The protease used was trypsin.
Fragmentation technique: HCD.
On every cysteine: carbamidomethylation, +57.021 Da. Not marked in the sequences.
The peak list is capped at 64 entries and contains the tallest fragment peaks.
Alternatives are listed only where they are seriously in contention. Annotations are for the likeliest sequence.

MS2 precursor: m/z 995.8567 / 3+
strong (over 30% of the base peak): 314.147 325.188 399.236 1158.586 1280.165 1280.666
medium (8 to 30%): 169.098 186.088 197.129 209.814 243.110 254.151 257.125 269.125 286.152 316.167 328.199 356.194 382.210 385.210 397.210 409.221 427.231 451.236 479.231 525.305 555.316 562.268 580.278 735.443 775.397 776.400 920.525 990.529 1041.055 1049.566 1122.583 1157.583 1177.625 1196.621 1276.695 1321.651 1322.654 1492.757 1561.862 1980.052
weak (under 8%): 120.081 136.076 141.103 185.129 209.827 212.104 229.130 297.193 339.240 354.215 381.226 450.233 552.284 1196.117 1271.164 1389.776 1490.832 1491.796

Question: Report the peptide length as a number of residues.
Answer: A total of 30 residues.

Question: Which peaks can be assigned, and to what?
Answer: 120.08 is Imm-F, 136.08 is Imm-Y, 186.09 is b(3), 229.13 is a(4), 243.11 is internal GGAG, 254.15 is y(4)-H2O²⁺, 257.13 is b(4), 286.15 is a(5), 314.15 is b(5), 316.17 is internal PAF, 339.24 is internal PIK, 397.21 is y(3), 399.24 is a(6), 409.22 is b(6)-H2O, 427.23 is b(6), 479.23 is internal PAFY, 525.31 is y(4), 580.28 is internal PAFYT, 735.44 is y(6), 920.53 is y(9), 990.53 is y(19)²⁺, 1041.06 is y(20)²⁺, 1049.57 is y(10), 1122.58 is y(21)²⁺, 1177.63 is y(11), 1196.12 is y(22)²⁺, 1196.62 is y(22)²⁺ isotope, 1271.16 is y(24)-H2O²⁺, 1276.70 is y(12), 1280.17 is y(24)²⁺, 1280.67 is y(24)²⁺ isotope, 1389.78 is y(13), 1490.83 is y(14), 1561.86 is y(15), 1980.05 is y(19)

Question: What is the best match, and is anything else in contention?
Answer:
1. AGGAGIPAFYTPTGYATLVQEGGAPIKYSK 99%
Probable co-eluting peptide: AIAELGIYPAVDPLDSTSR/2 at m/z 994.53, with 185.13 is b(2), 385.21 is b(4), 450.23 is y(4), 555.32 is b(6), 775.40 is y(7), 1157.58 is y(11)